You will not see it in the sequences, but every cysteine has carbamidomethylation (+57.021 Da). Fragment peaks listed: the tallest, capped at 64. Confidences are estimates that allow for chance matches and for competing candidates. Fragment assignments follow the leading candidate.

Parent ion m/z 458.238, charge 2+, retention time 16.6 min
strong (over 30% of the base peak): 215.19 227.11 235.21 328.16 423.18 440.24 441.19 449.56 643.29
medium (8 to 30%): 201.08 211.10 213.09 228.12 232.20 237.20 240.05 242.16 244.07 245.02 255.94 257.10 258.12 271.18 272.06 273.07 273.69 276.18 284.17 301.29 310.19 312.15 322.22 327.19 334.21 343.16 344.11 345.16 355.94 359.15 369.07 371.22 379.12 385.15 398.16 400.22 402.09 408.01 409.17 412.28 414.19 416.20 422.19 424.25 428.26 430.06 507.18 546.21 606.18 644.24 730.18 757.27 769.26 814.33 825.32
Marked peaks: 245.02 a3 | 255.94 b3-NH3 | 273.07 b3 | 310.19 y2 | 409.17 y3 | 449.56 parent-H2O(2+) | 507.18 b5 | 546.21 y4 | 606.18 b6 | 643.29 y5 | 644.24 y5 M+1 | 757.27 y6 | 769.26 b7 | 814.33 y7
Match: TGNPHVYK [very high]
Modified residues: none
Elemental formula: C41H62N12O12
Calculated monoisotopic mass: 914.4610 Da
Matched intensity: 23%
Bond coverage: 7 of 7
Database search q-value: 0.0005
From protein: Glucose-6-phosphate 3-dehydrogenase (ntdC, O07564)
Position in protein: 262-269
Species: Bacillus subtilis
Cleavage: one end was not made by the enzyme

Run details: The sample was prepared from Bacillus subtilis subsp. subtilis NCIB 3610 = ATCC 6051 = DSM 10. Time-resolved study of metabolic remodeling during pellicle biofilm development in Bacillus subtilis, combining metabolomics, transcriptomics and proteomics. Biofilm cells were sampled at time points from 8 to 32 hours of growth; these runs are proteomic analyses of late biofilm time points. Conditions of this sample: strain: NCIB 3610; material: pellicle biofilm cells; time: 32 h. Protease: trypsin. Fragmented using HCD. Expect fragment mass errors of up to 0.5 m/z.